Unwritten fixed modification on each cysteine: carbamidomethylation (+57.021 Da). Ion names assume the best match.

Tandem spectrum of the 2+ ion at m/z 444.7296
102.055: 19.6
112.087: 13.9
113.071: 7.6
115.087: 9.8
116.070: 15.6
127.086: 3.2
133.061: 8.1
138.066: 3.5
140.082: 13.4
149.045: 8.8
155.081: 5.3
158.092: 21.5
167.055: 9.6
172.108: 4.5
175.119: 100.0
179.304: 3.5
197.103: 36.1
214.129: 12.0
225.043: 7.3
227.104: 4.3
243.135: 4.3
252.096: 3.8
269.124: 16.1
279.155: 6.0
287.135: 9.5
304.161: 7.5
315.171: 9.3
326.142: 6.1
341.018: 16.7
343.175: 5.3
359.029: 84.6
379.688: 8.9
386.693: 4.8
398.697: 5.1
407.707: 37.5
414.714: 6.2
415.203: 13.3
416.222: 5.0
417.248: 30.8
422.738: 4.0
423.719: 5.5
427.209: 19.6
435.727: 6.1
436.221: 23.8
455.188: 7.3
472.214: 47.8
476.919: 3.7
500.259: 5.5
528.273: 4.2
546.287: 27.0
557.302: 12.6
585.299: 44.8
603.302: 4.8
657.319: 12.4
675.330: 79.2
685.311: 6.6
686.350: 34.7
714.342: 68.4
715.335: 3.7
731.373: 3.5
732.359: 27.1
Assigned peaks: 175.119 y1; 304.161 y2; 417.248 y3; 546.287 y4; 675.330 y5; 416.222 y6 2+; 214.129 b2; 343.175 b3; 472.214 b4; 585.299 b5; 714.342 b6; 158.092 y1-NH3; 287.135 y2-NH3; 528.273 y4-H2O; 657.319 y5-H2O; 407.707 y6-NH3 2+; 197.103 b2-NH3; 326.142 b3-NH3; 455.188 b4-NH3; 557.302 a5; 686.350 a6; 435.727 parent-H2O 2+; 436.221 parent-NH3 2+; 243.135 int(EL); 102.055 imm(E); 112.087 imm(R-NH3)
Match: GREELER (99%)
Modified residues: none; Elemental formula: C35H61N13O14; Precursor error: -1.6 ppm; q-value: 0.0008; Cleavage: one end was not made by the enzyme; Order not fixed by the main ion series: none

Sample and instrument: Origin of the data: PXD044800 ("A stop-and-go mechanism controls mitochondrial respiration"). The analysed material came from Saccharomyces cerevisiae. Sample details: material: mitochondria. Enzymatic digestion was performed using trypsin. The instrument was Orbitrap Exploris 480.